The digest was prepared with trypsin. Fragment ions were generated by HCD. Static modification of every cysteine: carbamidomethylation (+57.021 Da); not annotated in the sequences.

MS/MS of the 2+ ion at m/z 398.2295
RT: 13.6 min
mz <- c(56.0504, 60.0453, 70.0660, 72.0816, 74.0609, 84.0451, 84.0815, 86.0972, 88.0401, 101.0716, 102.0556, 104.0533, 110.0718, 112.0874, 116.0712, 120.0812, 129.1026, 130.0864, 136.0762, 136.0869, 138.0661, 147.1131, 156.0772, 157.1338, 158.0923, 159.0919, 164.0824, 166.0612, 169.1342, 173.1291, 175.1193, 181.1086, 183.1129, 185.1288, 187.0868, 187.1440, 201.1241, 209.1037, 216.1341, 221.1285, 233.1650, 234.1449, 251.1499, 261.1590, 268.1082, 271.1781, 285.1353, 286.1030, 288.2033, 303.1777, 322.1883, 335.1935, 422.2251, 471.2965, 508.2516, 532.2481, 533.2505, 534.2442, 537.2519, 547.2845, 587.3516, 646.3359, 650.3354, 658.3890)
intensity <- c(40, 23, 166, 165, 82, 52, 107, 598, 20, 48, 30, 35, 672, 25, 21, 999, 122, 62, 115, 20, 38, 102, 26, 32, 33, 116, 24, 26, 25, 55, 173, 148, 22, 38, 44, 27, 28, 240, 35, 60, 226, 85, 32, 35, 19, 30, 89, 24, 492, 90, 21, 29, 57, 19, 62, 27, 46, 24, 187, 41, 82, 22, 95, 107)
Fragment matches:
110.0718  imm. H
86.0972  imm. L/I
288.2033  y2
209.1037  b2
175.1193  y1
181.1086  a2
658.3890  y6
587.3516  y5
508.2516  b5
185.1288  internal-AL
158.0923  y1-NH3
157.1338  internal-AL-CO
271.1781  y2-NH3
112.0874  imm. R-NH3
322.1883  b3
88.0401  imm. D
Candidates:
1. HALADIR, 50%
2. HALADLR, 50%
These differ only by I and L, which have the same mass.